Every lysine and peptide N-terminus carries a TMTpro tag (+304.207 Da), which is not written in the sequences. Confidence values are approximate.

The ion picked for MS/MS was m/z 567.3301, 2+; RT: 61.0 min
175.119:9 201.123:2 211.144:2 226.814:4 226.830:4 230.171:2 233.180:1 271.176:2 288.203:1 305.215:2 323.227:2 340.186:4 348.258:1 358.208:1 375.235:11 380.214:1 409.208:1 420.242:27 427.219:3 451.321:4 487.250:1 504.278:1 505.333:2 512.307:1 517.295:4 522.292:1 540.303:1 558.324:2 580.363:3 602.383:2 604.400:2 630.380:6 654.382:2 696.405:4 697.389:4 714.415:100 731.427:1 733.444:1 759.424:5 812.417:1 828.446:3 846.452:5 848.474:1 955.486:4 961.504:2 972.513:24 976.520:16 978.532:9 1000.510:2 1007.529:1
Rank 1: DPIESIR
Estimated confidence: 0.75
Could also be: DPLESLR [0.25]
The I/L forms fit the peaks equally well.
Ion assignments, taking the likeliest candidate:
* 175.119 = y(1)
* 201.123 = int SI
* 211.144 = int PI
* 271.176 = y(2)-NH3
* 288.203 = y(2)
* 305.215 = intact tag
* 340.186 = int PIE
* 358.208 = y(3)-NH3
* 375.235 = y(3)
* 420.242 = b(1)
* 427.219 = int PIES
* 487.250 = y(4)-NH3
* 504.278 = y(4)
* 517.295 = b(2)
* 540.303 = int PIESI
* 558.324 = precursor-H2O²⁺
* 602.383 = a(3)
* 630.380 = b(3)
* 696.405 = y(6)-H2O
* 697.389 = y(6)-NH3
* 714.415 = y(6)
* 731.427 = a(4)
* 759.424 = b(4)
* 828.446 = b(5)-H2O
* 846.452 = b(5)

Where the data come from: Protease: trypsin. These spectra were measured on Orbitrap Fusion Lumos.